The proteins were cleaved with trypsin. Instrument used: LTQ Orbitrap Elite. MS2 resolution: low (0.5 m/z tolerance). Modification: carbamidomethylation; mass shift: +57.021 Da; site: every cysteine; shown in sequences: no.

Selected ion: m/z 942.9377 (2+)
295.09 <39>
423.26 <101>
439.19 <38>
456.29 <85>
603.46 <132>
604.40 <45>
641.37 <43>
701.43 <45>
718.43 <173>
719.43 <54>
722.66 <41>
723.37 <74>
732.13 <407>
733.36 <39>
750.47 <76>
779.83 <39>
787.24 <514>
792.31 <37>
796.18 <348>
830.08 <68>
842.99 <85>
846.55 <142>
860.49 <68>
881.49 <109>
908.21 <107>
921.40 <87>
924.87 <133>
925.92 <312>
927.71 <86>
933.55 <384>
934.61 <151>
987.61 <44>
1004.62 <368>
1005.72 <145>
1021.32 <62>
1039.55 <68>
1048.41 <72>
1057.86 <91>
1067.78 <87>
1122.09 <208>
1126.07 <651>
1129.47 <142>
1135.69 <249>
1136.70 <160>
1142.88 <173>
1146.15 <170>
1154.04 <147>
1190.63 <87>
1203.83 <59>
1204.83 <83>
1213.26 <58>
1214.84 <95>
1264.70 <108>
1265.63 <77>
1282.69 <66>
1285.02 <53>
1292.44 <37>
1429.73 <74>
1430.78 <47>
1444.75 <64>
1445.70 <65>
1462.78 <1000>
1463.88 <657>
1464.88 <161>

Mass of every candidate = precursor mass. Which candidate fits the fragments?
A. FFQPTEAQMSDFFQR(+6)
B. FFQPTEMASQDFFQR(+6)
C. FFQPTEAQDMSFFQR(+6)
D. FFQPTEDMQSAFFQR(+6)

It is B, FFQPTEMASQDFFQR(+6). b and y ions matched to peaks: 13 for A, 18 for B, 12 for C and 12 for D.

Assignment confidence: 99%
Annotated peaks: 1462.78 = y12, 1463.88 = y12 M+1, 732.13 = y12++, 933.55 = y7, 1004.62 = y8, 796.18 = y13++, 1135.69 = y9, 718.43 = y5, 1136.70 = y9 M+1, 934.61 = y7 M+1, 1005.72 = y8 M+1, 846.55 = y6, 603.46 = y4, 881.49 = b7, 1264.70 = y10, 423.26 = b3, 456.29 = y3, 750.47 = b6, 1429.73 = b12, 860.49 = y14-H2O++, 1039.55 = b9, 1282.69 = b11, 1445.70 = y12-NH3, 1444.75 = y12-H2O, 719.43 = y5 M+1, 1430.78 = b12 M+1, 701.43 = y5-NH3, 987.61 = y8-NH3